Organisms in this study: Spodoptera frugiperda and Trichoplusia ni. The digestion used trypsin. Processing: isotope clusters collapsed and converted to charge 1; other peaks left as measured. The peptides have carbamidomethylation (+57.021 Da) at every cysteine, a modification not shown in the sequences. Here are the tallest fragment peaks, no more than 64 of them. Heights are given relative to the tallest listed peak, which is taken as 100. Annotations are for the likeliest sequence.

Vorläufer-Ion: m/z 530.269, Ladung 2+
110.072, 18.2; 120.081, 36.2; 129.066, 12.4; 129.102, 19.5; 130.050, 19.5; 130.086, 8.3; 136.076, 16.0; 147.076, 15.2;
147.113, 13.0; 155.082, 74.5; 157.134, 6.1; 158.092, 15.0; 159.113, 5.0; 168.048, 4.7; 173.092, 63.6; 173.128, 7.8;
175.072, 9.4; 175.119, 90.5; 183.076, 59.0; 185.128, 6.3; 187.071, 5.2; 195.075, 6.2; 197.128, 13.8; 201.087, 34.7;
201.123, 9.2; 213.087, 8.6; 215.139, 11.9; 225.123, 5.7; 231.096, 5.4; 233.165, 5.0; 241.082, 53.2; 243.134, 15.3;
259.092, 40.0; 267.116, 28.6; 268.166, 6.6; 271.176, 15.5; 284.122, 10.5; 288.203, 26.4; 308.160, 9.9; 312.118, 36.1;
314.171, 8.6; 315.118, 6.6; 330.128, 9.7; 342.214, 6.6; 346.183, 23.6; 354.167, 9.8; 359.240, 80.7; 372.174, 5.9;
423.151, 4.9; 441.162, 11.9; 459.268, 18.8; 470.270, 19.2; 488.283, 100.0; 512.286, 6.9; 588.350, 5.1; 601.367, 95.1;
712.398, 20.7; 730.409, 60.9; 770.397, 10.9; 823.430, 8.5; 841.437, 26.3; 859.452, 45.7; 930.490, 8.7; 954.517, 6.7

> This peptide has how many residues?
9 residues.

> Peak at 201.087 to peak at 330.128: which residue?
Between the peaks lies a gap of 129.041, matching glutamate (E), for which the residue mass is 129.043.

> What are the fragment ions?
157.134 [internal AL-CO] | 158.092 [y1-NH3] | 173.092 [a2] | 175.119 [y1] | 183.076 [b2-H2O] | 185.128 [internal AL] | 201.087 [b2] | 215.139 [internal EL-CO] | 225.123 [internal EL-H2O] | 231.096 [internal EE-CO] | 241.082 [internal EE-H2O] | 243.134 [internal EL] | 259.092 [internal EE] | 271.176 [y2-NH3] | 288.203 [y2] | 312.118 [b3-H2O] | 314.171 [internal LEA] | 330.128 [b3] | 342.214 [y3-NH3] | 354.167 [internal EEL-H2O] | 359.240 [y3] | 372.174 [internal EEL] | 441.162 [b4-H2O] | 470.270 [y4-H2O] | 488.283 [y4] | 601.367 [y5] | 712.398 [y6-H2O] | 730.409 [y6] | 841.437 [y7-H2O] | 859.452 [y7] | 930.490 [y8]

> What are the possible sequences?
{"EAEELEALR": "99%"}

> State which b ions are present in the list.
b2 and b3.

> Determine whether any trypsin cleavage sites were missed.
Zero missed sites.

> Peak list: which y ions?
y1, y2, y3, y4, y5, y6, y7 and y8.

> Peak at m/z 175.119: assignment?
The annotation at m/z 175.119 is y1, which stands for the last residue (R), charge 1+.